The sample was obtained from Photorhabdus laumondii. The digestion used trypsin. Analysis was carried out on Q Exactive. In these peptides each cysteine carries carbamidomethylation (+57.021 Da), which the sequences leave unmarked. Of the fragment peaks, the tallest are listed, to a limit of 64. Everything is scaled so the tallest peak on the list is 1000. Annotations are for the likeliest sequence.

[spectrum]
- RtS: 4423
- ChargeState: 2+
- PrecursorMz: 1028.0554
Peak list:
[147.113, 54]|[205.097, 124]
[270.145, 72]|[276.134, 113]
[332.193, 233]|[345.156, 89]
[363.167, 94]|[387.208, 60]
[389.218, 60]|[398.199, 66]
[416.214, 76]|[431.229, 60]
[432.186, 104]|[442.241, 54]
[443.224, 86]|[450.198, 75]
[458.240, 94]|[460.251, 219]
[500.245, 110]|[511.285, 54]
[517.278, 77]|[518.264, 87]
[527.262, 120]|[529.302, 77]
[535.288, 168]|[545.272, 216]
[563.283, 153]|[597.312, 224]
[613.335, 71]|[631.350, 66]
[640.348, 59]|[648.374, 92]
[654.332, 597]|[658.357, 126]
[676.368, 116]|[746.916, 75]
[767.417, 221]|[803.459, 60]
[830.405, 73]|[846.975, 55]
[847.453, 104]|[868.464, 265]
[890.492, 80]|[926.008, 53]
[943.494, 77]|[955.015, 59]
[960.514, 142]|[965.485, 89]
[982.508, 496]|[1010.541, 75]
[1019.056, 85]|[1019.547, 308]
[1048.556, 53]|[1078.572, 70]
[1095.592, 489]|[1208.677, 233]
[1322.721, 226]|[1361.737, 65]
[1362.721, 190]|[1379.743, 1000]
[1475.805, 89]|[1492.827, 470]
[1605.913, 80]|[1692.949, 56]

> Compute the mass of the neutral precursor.
2054.096 Da, from (m/z − 1.00728) × 2.

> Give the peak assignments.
[(147.113, "y1"), (332.193, "y3"), (460.251, "y4"), (597.312, "y5"), (654.332, "y6"), (767.417, "y7"), (868.464, "y8"), (982.508, "y9"), (1095.592, "y10"), (1208.677, "y11"), (1322.721, "y12"), (1379.743, "y13"), (1492.827, "y14"), (746.916, "y14²⁺"), (1605.913, "y15"), (803.459, "y15²⁺"), (1692.949, "y16"), (846.975, "y16²⁺"), (890.492, "y17²⁺"), (926.008, "y18²⁺"), (205.097, "b2"), (276.134, "b3"), (363.167, "b4"), (450.198, "b5"), (563.283, "b6"), (676.368, "b7"), (960.514, "b10"), (442.241, "y4-H2O"), (443.224, "y4-NH3"), (965.485, "y9-NH3"), (1078.572, "y10-NH3"), (1361.737, "y13-H2O"), (1362.721, "y13-NH3"), (1475.805, "y14-NH3"), (345.156, "b4-H2O"), (432.186, "b5-H2O"), (545.272, "b6-H2O"), (658.357, "b7-H2O"), (830.405, "b9-NH3"), (943.494, "b10-NH3"), (535.288, "a6"), (648.374, "a7"), (1019.056, "prec-H2O²⁺"), (1019.547, "prec-NH3²⁺")]

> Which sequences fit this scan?
FGASSLLGNLLNTLGHQGQK
Assignment confidence: 99%

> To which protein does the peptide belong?
Deoxyribose-phosphate aldolase (deoC, Q7N932), residues 235 to 254.